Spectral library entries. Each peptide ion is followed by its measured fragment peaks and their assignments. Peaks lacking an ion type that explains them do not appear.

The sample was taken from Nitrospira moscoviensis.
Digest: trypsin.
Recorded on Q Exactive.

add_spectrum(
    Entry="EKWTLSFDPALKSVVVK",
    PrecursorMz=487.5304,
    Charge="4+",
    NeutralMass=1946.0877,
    mz_values=[940.6265,843.5769,772.5281,659.4518,545.2751,531.3530,528.3322,527.2657,470.8153,444.2244,426.2137,422.2882,410.2755,350.1365,345.2499,284.1250,282.1806,258.1458,246.1817,240.1345,173.1293,159.0916,147.1131],
    intensity_values=[382,238,329,320,301,399,203,450,999,286,192,207,166,304,190,314,154,388,431,471,284,478,887],
    ann=["y9+","y8+","y7+","y6+","b4+","y5+","y10++","b4-H2O+","y9++","b3+","b3-H2O+","y8++","internal PALK","internal SFD","y3+","internal DPA","internal PAL","b2+","y2+","b2-H2O+","y3++","Imm-W","y1+"]
)
Confidence: near certain

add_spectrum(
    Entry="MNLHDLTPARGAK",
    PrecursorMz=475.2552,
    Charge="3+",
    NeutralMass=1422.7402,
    mz_values=[928.5224,813.4950,724.3491,700.4112,646.8640,611.2583,599.3638,594.2303,582.3394,533.2949,524.2903,502.3126,480.2198,467.2249,453.2604,366.1771,365.1942,350.7112,325.1980,306.1346,300.1854,253.0934,251.1507,246.0911,229.1179,229.0643,223.1562,218.0959,201.1252,200.1397,169.0977,147.1131,141.1027,130.0866,129.1027,110.0718,104.0535],
    intensity_values=[263,211,64,187,45,194,999,58,153,203,73,126,128,45,50,172,95,47,53,53,277,379,198,376,55,115,59,49,116,177,72,236,69,239,803,874,920],
    ann=["y9+","y8+","b6+","y7+","y12++","b5+","y6+","b5-NH3+","y6-NH3+","y10++","y10-H2O++","y5+","internal NLHD","internal HDLT","internal PARGA","internal LHD","internal NLH","y7++","internal PAR","b5++","y6++","internal HD","internal LH","b2+","internal DL","b2-NH3+","internal LH-CO","a2+","y2-NH3+","y2-H2O+","internal PA","y1+","internal PA-CO","y1-NH3+","y1-H2O+","Imm-H","Imm-M"]
)
Confidence: near certain